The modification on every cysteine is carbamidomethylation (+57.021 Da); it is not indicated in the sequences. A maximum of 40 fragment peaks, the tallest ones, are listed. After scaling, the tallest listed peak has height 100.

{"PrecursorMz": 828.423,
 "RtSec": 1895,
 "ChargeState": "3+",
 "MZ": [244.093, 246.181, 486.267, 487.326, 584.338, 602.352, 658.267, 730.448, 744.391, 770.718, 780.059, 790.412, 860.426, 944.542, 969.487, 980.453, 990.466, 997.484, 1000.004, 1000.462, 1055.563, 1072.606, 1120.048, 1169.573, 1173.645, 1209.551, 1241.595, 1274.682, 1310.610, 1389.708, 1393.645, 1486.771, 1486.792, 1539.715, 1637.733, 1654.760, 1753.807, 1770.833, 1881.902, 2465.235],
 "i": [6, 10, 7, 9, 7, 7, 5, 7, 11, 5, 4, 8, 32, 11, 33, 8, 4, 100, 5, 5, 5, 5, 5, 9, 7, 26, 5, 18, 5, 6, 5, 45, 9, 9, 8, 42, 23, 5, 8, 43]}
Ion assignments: QD internal (244.093) | y2 (246.181) | b4 (486.267) | y4 (487.326) | y5-H2O (584.338) | y5 (602.352) | PDTTQD internal (658.267) | y6 (730.448) | b7 (860.426) | y8 (944.542) | a8 (969.487) | b8-NH3 (980.453) | b17-NH3^2+ (990.466) | b8 (997.484) | y9-NH3 (1055.563) | y9 (1072.606) | y10 (1173.645) | b10 (1209.551) | y11 (1274.682) | b11 (1310.610) | y12 (1389.708) | b12-H2O (1393.645) | y13 (1486.771) | b13 (1539.715) | b14-NH3 (1637.733) | b14 (1654.760) | b15 (1753.807) | b16 (1881.902)
Possible identities: {"DTLRPYNHPDTTQDVKDQLVK": "99%"}
Theoretical neutral mass: 2482.2452 Da; Backbone bonds with an ion: 13 of 20; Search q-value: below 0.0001; Precursor neutral mass: 2482.247 Da; Order taken from the database: D1-R4, P5-N7, Q18-L19, V20-K21

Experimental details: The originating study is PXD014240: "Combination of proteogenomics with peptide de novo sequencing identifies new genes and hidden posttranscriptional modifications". The sample was sourced from Sordaria macrospora. Recorded for this sample: strain: R19027 (wild type); genotype: wild type; genome: PRJNA391581; material: mycelium; time: 7 days; medium: BMM liquid medium; method: trypsin digestion, pH 8. Protease used: trypsin.